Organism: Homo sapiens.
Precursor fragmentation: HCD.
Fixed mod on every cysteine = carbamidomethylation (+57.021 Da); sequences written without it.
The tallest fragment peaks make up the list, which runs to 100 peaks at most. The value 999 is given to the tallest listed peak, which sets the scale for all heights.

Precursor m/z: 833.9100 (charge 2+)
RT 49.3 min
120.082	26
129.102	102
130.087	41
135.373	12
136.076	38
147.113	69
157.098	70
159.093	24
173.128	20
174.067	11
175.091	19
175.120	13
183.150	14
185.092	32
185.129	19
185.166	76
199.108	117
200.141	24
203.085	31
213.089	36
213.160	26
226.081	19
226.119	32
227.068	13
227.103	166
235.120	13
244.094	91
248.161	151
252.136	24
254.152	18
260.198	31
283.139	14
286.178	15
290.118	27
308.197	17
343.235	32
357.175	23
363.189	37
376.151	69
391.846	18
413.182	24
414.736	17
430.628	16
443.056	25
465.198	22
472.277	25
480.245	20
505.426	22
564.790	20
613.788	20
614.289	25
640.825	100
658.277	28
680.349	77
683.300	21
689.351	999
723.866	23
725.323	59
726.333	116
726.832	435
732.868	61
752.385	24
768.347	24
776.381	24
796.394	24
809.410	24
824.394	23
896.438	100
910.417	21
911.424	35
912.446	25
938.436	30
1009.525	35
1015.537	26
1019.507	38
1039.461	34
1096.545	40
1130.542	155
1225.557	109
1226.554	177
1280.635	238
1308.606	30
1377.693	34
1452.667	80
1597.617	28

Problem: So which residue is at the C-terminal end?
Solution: That is lysine (K).

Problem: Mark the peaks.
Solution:
mz,ion
689.351,y13^2
1280.635,y12
248.161,y2
129.102,y1-H2O
896.438,y8
640.825,y12^2
680.349,y13-H2O^2
157.098,internal SP-CO
147.113,y1
732.868,y14^2
130.087,y1-NH3
363.189,y3
1009.525,y9
1377.693,y13
185.092,internal SP
203.085,b2
290.118,b3
120.082,Imm-F
752.385,y6
809.410,y7
723.866,y14-H2O^2
175.091,a2

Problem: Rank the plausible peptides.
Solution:
  MASPPSSLSGEFLDTK (99%)

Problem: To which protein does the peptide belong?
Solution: Leukocyte immunoglobulin-like receptor subfamily B member 3 (LILRB3, O75022), residues 555 to 570.

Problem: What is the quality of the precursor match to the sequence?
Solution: We calculate m/z 833.9033, so the error is +8.1 ppm.